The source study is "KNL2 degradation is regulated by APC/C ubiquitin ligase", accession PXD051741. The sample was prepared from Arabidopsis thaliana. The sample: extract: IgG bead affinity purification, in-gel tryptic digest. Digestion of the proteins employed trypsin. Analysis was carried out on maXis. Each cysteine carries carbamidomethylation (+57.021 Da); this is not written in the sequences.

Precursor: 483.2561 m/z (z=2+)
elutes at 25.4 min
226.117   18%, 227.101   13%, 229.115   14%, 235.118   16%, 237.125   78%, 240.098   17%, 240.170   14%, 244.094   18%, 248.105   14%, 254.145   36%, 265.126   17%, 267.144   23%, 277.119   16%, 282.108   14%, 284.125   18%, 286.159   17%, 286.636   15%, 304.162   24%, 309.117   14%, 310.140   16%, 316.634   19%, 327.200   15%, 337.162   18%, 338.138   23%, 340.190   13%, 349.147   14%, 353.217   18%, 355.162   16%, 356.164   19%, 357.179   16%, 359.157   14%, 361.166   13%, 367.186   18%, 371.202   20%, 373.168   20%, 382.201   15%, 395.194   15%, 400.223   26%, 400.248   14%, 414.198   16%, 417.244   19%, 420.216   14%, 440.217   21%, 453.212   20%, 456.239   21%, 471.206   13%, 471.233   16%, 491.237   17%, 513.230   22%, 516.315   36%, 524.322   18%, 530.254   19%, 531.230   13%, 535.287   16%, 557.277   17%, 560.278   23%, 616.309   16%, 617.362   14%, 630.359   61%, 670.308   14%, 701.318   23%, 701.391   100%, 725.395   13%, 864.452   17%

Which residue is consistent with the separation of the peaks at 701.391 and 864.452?
They sit 163.061 apart, and that matches tyrosine (Y) (residue mass 163.063).

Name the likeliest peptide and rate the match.
  TYANVIER - high, 99%

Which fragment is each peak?
ion	m/z
a2	237.125
y2	304.162
int. NVI	327.200
int. YAN	349.147
y3-NH3	400.223
y3	417.244
y4	516.315
y5	630.359
y6	701.391
y7	864.452